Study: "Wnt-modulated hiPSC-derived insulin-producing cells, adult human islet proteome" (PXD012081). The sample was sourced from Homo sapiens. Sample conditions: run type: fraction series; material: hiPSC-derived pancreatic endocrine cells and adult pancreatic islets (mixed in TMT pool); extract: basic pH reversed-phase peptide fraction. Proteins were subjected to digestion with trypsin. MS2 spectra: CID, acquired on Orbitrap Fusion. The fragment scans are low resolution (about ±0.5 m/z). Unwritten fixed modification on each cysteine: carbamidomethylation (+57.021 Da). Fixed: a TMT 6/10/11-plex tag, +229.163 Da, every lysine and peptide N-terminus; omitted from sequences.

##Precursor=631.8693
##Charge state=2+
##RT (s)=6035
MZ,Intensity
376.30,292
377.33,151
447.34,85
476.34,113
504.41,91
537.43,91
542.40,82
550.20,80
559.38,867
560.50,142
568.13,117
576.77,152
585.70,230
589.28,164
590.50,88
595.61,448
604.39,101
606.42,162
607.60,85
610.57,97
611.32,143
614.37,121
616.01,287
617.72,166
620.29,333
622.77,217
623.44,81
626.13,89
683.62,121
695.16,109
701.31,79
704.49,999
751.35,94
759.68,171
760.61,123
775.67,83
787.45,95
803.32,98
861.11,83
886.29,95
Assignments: {"y5": 559.38, "y7": 787.45, "b1": 377.33, "b2": 476.34, "b4": 704.49, "y5+i": 560.50}
Proposed sequence: FVIDVGVER, 99%
Error: +0.6 ppm | Bond coverage: 3 of 8 | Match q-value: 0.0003 | Protein: Putative pre-mRNA-splicing factor ATP-dependent RNA helicase DHX32 (DHX32, Q7L7V1) | Position in protein: 354-362 | Neutral mass: 1261.724 Da